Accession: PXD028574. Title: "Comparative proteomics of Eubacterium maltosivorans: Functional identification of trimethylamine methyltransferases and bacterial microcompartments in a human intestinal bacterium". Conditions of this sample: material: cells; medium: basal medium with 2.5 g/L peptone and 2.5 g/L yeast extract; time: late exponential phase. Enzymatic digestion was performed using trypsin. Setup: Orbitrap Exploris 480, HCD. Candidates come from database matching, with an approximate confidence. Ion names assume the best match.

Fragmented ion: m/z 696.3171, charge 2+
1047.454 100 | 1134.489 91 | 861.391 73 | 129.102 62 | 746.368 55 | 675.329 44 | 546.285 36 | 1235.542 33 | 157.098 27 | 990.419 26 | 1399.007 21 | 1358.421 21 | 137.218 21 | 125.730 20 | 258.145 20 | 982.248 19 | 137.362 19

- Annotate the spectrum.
  546.29 (y4); 675.33 (y5); 746.37 (y6); 861.39 (y7); 1047.45 (y9); 1134.49 (y10); 1235.54 (y11); 157.10 (b2); 258.15 (b3); 129.10 (a2)

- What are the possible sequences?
  1. GVTSGEDAELEER	very strong, 99%

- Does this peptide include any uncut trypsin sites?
  Missed cleavages: none.

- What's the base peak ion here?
  m/z 1047.454 = y9; the last 9 residues (GEDAELEER), charge 1+.

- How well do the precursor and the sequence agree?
  Calculation gives m/z 696.3179, hence an error of -1.1 ppm.